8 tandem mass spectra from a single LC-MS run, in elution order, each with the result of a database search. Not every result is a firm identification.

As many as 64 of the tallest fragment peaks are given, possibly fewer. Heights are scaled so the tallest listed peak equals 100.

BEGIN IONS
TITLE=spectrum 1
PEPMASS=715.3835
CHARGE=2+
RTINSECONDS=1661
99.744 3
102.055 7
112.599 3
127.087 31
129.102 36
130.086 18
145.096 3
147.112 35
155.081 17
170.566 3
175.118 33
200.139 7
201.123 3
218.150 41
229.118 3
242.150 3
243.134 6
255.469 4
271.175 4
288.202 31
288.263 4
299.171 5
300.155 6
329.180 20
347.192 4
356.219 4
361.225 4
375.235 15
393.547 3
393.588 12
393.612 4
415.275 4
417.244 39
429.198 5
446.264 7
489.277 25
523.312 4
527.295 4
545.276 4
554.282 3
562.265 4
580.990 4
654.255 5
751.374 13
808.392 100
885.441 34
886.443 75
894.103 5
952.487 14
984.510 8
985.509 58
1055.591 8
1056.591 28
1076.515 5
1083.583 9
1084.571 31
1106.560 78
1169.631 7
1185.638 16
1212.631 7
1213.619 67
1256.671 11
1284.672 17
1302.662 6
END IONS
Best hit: RIQEAGTEVVEAK
Confidence in the match: 0.99
Not ruled out: none
Calculated monoisotopic mass: 1428.7573 Da
Marked peaks: 102.055 imm. E; 129.102 y1-H2O; 130.086 y1-NH3; 147.112 y1; 200.139 y2-H2O; 201.123 y2-NH3; 218.150 y2; 300.155 int(VEA); 329.180 y3-H2O; 347.192 y3; 446.264 y4; 527.295 b4; 885.441 b8; 886.443 y9-NH3; 984.510 b9; 1083.583 b10; 1212.631 b11

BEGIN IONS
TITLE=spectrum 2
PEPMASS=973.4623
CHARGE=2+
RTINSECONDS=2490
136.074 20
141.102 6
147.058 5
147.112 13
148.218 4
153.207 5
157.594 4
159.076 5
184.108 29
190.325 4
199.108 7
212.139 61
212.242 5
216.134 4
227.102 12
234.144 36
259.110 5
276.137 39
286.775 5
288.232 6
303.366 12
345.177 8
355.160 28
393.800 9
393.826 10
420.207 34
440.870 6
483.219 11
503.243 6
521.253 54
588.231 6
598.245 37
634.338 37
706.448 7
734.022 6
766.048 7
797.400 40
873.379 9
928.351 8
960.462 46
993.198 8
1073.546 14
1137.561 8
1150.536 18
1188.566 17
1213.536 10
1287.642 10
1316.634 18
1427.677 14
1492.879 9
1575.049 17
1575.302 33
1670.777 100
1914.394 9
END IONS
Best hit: M[+15.9949]KPEQQDIYYITGESK
Confidence in the match: 0.99
Not ruled out: none
Calculated monoisotopic mass: 1944.9139 Da
Marked peaks: 136.074 imm. Y; 147.112 y1; 159.076 int(TG); 199.108 int(PE-CO); 212.139 b2-CH4SO; 216.134 y2-H2O; 227.102 int(PE); 234.144 y2; 259.110 b2-NH3; 276.137 b2; 345.177 y3-H2O; 355.160 int(PEQ); 420.207 y4; 483.219 int(PEQQ); 503.243 y5-H2O; 521.253 y5; 598.245 int(PEQQD); 634.338 y6; 797.400 y7; 873.379 b7; 960.462 y8; 1073.546 y9; 1188.566 y10; 1316.634 y11; 1670.777 y14

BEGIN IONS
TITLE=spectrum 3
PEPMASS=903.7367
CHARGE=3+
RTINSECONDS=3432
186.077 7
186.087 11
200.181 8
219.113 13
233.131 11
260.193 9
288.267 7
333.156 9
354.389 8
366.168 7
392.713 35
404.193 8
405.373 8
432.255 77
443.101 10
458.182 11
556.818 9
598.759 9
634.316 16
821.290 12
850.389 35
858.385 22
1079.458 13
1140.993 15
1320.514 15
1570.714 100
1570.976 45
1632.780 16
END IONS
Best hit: FANATSISSDAFFDRNDSESDGLSR
Confidence in the match: 0.90
Not ruled out: none
Calculated monoisotopic mass: 2708.1950 Da
Marked peaks: 219.113 b2; 333.156 b3; 404.193 b4; 432.255 y4; 634.316 y6; 850.389 y8; 858.385 y15^2+; 1079.458 y10

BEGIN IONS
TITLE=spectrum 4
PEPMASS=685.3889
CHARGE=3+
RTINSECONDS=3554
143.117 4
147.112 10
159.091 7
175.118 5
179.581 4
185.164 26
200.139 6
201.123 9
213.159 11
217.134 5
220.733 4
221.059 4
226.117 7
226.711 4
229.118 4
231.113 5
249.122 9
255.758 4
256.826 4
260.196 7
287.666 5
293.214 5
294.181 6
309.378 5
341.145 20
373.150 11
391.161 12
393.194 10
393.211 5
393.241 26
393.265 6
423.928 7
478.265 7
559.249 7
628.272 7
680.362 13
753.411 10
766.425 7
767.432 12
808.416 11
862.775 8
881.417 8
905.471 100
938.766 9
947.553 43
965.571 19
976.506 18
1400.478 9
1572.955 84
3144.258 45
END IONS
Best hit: LVEKPSPLTIAPQDFASIK
Confidence in the match: 0.90
Not ruled out: none
Calculated monoisotopic mass: 2053.1459 Da
Marked peaks: 147.112 y1; 185.164 a2; 201.123 y4-NH3^2+; 213.159 b2; 260.196 y2; 341.145 int(PQD); 391.161 int(QDF); 559.249 int(PQDFA); 680.362 y6; 808.416 y7; 905.471 y8; 947.553 b9-H2O; 965.571 b9; 976.506 y9

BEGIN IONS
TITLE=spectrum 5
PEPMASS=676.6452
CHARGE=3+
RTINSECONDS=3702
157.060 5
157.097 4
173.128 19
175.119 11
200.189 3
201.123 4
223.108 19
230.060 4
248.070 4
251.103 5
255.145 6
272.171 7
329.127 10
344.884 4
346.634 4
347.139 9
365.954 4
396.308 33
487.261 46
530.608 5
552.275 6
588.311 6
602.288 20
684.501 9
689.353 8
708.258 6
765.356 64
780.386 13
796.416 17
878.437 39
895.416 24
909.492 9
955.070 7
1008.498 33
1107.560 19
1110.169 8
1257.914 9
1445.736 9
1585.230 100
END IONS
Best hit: SGDNDYINASLLYDTNPR
Confidence in the match: 0.90
Not ruled out: none
Calculated monoisotopic mass: 2026.9232 Da
Marked peaks: 175.119 y1; 255.145 y2-NH3; 272.171 y2; 487.261 y4; 602.288 y5; 765.356 y6; 878.437 y7

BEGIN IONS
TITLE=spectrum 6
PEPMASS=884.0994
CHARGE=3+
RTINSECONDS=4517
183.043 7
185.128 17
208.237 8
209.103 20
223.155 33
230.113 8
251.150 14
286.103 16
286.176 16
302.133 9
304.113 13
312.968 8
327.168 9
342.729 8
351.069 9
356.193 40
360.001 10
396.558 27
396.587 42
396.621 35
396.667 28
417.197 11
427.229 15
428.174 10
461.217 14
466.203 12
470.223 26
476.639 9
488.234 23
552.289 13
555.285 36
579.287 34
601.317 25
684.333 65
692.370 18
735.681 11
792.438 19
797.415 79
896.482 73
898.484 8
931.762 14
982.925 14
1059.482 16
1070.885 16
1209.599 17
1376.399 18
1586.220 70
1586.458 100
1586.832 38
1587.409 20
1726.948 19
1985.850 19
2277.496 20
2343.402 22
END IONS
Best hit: ALTSDIGGSSSTTQFTEAVLEQAHIS
Confidence in the match: 0.90
Not ruled out: none
Calculated monoisotopic mass: 2649.2770 Da
Marked peaks: 185.128 b2; 286.103 int(TSD-H2O); 286.176 b3; 302.133 int(TEA); 304.113 int(TSD); 356.193 y3; 417.197 int(LTSD); 427.229 y4; 466.203 int(EQAH); 470.223 b5-H2O; 488.234 b5; 555.285 y5; 601.317 b6; 684.333 y6; 797.415 y7; 896.482 y8

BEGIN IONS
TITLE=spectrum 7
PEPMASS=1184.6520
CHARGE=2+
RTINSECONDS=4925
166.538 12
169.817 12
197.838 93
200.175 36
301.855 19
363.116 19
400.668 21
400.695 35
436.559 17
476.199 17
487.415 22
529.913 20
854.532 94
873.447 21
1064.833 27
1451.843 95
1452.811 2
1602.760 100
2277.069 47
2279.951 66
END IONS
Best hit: AMIC[+57.0215]IITNPVNSTVPIAAEILK
Confidence in the match: 0.60
Not ruled out: none
Marked peaks: 476.199 b4; 854.532 y8; 1451.843 y14

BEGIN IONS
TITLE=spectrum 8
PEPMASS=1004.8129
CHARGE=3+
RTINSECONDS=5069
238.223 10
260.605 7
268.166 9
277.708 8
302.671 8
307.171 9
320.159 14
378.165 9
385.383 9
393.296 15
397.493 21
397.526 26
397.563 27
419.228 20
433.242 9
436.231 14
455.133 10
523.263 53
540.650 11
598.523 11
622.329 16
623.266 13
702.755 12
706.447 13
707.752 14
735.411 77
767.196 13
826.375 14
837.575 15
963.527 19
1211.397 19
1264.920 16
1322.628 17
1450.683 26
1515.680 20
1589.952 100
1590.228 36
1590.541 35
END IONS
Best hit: ITAFVPNDGC[+57.0215]LNFIEENDEVLVSGFGR
Confidence in the match: 0.90
Not ruled out: none
Calculated monoisotopic mass: 3011.4335 Da
Marked peaks: 268.166 b3-H2O; 320.159 int(TAF); 419.228 int(TAFV); 433.242 b4; 436.231 y4; 523.263 y5; 622.329 y6; 735.411 y7; 963.527 y9; 1450.683 y13

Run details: Species sampled: Schistosoma mansoni. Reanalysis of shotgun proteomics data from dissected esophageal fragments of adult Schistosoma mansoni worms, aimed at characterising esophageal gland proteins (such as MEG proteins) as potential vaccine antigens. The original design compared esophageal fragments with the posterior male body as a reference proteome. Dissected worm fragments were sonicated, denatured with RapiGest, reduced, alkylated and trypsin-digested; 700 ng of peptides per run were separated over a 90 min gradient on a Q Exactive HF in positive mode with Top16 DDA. Experimental condition: material: esophageal fragment of adult worm; time: adult, 45 days after mouse infection. The enzyme used for digestion was trypsin. Mass spectrometer used: Q Exactive HF.